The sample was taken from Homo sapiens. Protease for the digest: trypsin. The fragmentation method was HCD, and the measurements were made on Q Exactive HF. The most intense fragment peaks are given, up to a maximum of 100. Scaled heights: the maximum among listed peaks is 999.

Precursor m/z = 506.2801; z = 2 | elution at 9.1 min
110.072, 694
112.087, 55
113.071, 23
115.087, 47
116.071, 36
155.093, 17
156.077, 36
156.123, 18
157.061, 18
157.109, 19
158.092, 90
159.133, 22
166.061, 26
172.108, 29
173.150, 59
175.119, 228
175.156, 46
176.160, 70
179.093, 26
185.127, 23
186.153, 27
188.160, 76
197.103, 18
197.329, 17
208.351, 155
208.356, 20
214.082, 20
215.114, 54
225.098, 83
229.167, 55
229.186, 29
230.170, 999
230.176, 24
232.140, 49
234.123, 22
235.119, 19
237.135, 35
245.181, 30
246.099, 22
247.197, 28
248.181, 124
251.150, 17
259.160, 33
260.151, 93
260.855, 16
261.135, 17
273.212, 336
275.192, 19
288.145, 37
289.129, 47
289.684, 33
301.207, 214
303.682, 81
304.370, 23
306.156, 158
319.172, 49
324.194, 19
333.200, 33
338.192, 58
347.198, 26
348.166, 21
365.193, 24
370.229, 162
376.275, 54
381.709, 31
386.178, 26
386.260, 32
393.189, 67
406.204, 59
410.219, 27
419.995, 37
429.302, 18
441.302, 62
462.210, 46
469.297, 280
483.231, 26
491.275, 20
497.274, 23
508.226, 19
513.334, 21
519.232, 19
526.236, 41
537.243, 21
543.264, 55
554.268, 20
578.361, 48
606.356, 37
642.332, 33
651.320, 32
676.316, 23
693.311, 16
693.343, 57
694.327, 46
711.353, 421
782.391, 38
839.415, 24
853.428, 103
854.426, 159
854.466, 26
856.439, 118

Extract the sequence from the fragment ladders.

The precursor ion (m/z 506.2801, charge 2+) has a neutral mass of 1010.546 Da.

The y series goes from the C-terminus, and its starting value is water plus a proton (19.018):
y1 175.119: +156.101 = R
y2 232.140: +57.021 = G
y3 319.172: +87.032 = S
y4 406.204: +87.032 = S
y5 543.264: +137.060 = H
y6 642.332: +99.068 = V
y7 711.353: +69.021 = S(-18.01)
From the last y ion up to MH+: 300.20 = A with the terminal +229.16

From a start of one proton (1.007), the b ions read from the N-terminal end:
b1 301.207: +300.200 = A with the terminal +229.16
b2 370.229: +69.022 = S(-18.01)
b3 469.297: +99.068 = V
b4 606.356: +137.059 = H

The peptide [+229.1629]-AS[-18.0106]VHSSGR is the match, with a theoretical mass of 1010.546 Da.

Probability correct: 90%
Matched peaks: 230.17 = cleaved tag, 110.07 = Imm-H, 711.35 = y7, 273.21 = a1, 469.30 = b3, 175.12 = y1, 301.21 = b1, 370.23 = b2, 306.16 = S[-18.0106]VH internal, 158.09 = y1-NH3, 225.10 = HS internal, 303.68 = b4^2, 393.19 = S[-18.0106]VHS internal, 441.30 = a3, 406.20 = y4, 338.19 = b5-H2O^2, 693.34 = y7-H2O, 112.09 = Imm-R-NH3, 543.26 = y5, 215.11 = y2-NH3, 232.14 = y2, 319.17 = y3, 578.36 = a4, 694.33 = y7-NH3, 526.24 = y5-NH3, 288.15 = S[-18.0106]VH-H2O internal, 606.36 = b4, 237.14 = VH internal, 642.33 = y6, 381.71 = b6-H2O^2, 410.22 = b7-H2O^2, 347.20 = b5^2, 497.27 = prec-H2O^2, 157.11 = y1-H2O, 197.10 = HS-CO internal